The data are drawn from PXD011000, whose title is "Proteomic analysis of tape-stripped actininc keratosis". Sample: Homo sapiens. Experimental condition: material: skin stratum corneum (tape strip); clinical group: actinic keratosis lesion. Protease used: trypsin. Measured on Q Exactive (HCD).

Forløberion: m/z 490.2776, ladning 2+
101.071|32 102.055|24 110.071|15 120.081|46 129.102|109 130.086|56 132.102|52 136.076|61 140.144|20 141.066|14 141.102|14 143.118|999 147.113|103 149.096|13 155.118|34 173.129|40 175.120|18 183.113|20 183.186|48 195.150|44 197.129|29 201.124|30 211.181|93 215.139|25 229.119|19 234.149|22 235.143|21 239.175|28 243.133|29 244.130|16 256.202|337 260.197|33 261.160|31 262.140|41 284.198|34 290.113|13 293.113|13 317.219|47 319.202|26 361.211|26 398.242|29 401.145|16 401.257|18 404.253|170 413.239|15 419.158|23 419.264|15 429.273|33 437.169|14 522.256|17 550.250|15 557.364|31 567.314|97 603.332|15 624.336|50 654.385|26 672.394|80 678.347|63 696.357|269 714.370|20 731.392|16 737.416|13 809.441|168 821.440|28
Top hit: (+57.02)-LLEYSGLK [good, 85%]
Calculated monoisotopic mass: 978.5386 Da | Matched intensity: 68% | Backbone bonds with an ion: 7 of 7 | Protein: Alpha-2-macroglobulin-like protein 1 (A2ML1, A8K2U0) | Organism: Homo sapiens | Observed mass: 978.541 Da | Residues the ladder does not order: none
Labelled peaks: a1 (143.12); a2 (256.20); y6 (696.36); y4 (404.25); y7 (809.44); y1-H2O (129.10); y1 (147.11); y5 (567.31); y6-H2O (678.35); Imm-Y (136.08); y1-NH3 (130.09); y3 (317.22); b2 (284.20); y2 (260.20); LE internal (243.13); LE-CO internal (215.14); Imm-E (102.06); b3 (413.24); EYSG internal (437.17); EY internal (293.11)